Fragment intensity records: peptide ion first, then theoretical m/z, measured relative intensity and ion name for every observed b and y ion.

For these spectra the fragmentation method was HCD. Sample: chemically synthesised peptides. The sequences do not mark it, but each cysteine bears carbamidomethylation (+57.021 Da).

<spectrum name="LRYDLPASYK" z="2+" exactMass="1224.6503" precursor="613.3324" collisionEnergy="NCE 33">
<mz_array>147.113 270.192 310.176 379.713 397.208 415.232 458.748 468.245 548.283 565.298 661.367 678.382 758.420 793.409 829.457 916.489 956.472 1079.552</mz_array>
<intensity_array>77 10 59 19 36 5 6 8 98 31 91 19 6 4 67 100 16 37</intensity_array>
<ann>"y1+" "b2+" "y2+" "b6++" "y3+" "b7++" "b8++" "y4+" "b4+" "y5+" "b5+" "y6+" "b6+" "y7+" "b7+" "b8+" "y8+" "b9+"</ann>
</spectrum>

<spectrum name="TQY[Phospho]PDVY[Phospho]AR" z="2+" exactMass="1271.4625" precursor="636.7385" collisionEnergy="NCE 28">
<mz_array>175.119 230.114 246.156 400.671 473.143 489.186 522.185 586.215 588.254 703.281 800.334 1043.364</mz_array>
<intensity_array>9 42 2 7 39 9 10 2 18 13 100 41</intensity_array>
<ann>"y1+" "b2+" "y2+" "y6++" "b3+" "y3+" "y7++" "y8++" "y4+" "y5+" "y6+" "y7+"</ann>
</spectrum>

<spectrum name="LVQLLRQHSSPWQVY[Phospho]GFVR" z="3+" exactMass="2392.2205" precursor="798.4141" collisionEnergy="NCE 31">
<mz_array>175.119 213.160 341.218 478.277 494.806 538.322 581.838 616.287 721.307 787.434 820.375 836.968 851.546 913.928 948.434 958.483 970.470 988.605 1027.012 1075.637 1091.041 1162.669 1231.566 1318.598 1405.630</mz_array>
<intensity_array>39 20 38 21 16 29 34 100 54 32 68 8 18 34 10 8 33 21 43 10 19 38 57 9 10</intensity_array>
<ann>"y1+" "b2+" "b3+" "y4+" "b8++" "b9++" "b10++" "y9++" "y5+" "b13++" "y6+" "b14++" "b7+" "y14++" "y7+" "b15++" "y15++" "b8+" "y16++" "b9+" "y17++" "b10+" "y9+" "y10+" "y11+"</ann>
</spectrum>

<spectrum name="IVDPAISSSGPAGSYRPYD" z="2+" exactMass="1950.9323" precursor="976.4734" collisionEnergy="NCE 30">
<mz_array>213.160 297.108 328.187 394.161 425.239 496.277 513.238 550.262 609.361 672.297 696.393 713.325 728.839 783.425 800.357 812.884 857.379 928.416 1025.469 1082.490 1169.522 1256.554 1343.586 1456.670 1527.707 1558.786 1624.760 1739.787</mz_array>
<intensity_array>12 2 22 14 6 30 2 9 18 2 5 6 3 1 5 37 14 3 27 33 26 33 100 19 6 3 13 6</intensity_array>
<ann>"b2+" "y2+" "b3+" "y3+" "b4+" "b5+" "y9++" "y4+" "b6+" "y13++" "b7+" "y5+" "y14++" "b8+" "y6+" "y16++" "y7+" "y8+" "y9+" "y10+" "y11+" "y12+" "y13+" "y14+" "y15+" "b16+" "y16+" "y17+"</ann>
</spectrum>

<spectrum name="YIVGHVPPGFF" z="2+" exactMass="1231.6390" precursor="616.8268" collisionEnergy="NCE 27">
<mz_array>166.086 277.155 313.155 376.223 433.245 460.753 467.229 564.282 570.303 669.372 766.425 857.430 920.499 956.499</mz_array>
<intensity_array>100 10 10 6 9 4 7 38 7 36 3 5 24 18</intensity_array>
<ann>"y1+" "b2+" "y2+" "b3+" "b4+" "b9++" "y4+" "y5+" "b5+" "b6+" "b7+" "y8+" "b9+" "y9+"</ann>
</spectrum>

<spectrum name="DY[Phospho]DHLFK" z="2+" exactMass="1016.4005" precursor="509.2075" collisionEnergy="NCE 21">
<mz_array>147.113 294.181 359.064 407.265 451.694 474.091 544.324 611.150 659.351 724.234 871.302 902.381</mz_array>
<intensity_array>83 91 49 33 100 29 40 39 62 80 90 5</intensity_array>
<ann>"y1+" "y2+" "b2+" "y3+" "y6++" "b3+" "y4+" "b4+" "y5+" "b5+" "b6+" "y6+"</ann>
</spectrum>

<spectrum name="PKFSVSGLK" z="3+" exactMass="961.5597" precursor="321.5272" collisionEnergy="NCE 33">
<mz_array>147.113 159.113 202.629 226.155 230.631 260.197 317.218 369.213 373.223 404.250 460.255 503.319 590.351 737.419</mz_array>
<intensity_array>100 6 4 23 1 32 44 2 12 90 6 3 2 2</intensity_array>
<ann>"y1+" "y3++" "y4++" "b2+" "b4++" "y2+" "y3+" "y7++" "b3+" "y4+" "b4+" "y5+" "y6+" "y7+"</ann>
</spectrum>

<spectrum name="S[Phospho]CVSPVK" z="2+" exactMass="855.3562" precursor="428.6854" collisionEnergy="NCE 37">
<mz_array>147.113 215.637 246.181 328.036 343.234 430.266 529.334 689.365</mz_array>
<intensity_array>56 3 17 2 80 100 23 5</intensity_array>
<ann>"y1+" "y4++" "y2+" "b2+" "y3+" "y4+" "y5+" "y6+"</ann>
</spectrum>

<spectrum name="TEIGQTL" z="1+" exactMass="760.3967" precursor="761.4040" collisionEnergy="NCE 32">
<mz_array>132.102 231.098 233.150 344.182 361.208 401.203 418.230 529.262 531.314 630.309</mz_array>
<intensity_array>9 100 25 29 6 22 12 9 9 6</intensity_array>
<ann>"y1+" "b2+" "y2+" "b3+" "y3+" "b4+" "y4+" "b5+" "y5+" "b6+"</ann>
</spectrum>

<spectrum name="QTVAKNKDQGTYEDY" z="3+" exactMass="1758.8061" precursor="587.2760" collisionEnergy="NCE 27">
<mz_array>182.081 230.114 297.108 329.182 400.219 426.151 586.307 667.839 716.323 732.360 765.857 789.873 816.381</mz_array>
<intensity_array>100 9 59 3 2 2 2 2 2 7 5 39 2</intensity_array>
<ann>"y1+" "b2+" "y2+" "b3+" "b4+" "y3+" "b11++" "b12++" "y12++" "b13++" "y13++" "b14++" "y14++"</ann>
</spectrum>

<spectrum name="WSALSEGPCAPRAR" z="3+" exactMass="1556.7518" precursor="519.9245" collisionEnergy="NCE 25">
<mz_array>175.119 274.119 345.156 414.219 442.730 458.240 507.251 550.767 607.309 642.828 656.809 686.344 731.336</mz_array>
<intensity_array>3 13 6 11 45 3 25 83 50 100 2 76 2</intensity_array>
<ann>"y1+" "b2+" "b3+" "y7++" "y8++" "b4+" "y9++" "y10++" "y11++" "y12++" "b12++" "y13++" "b7+"</ann>
</spectrum>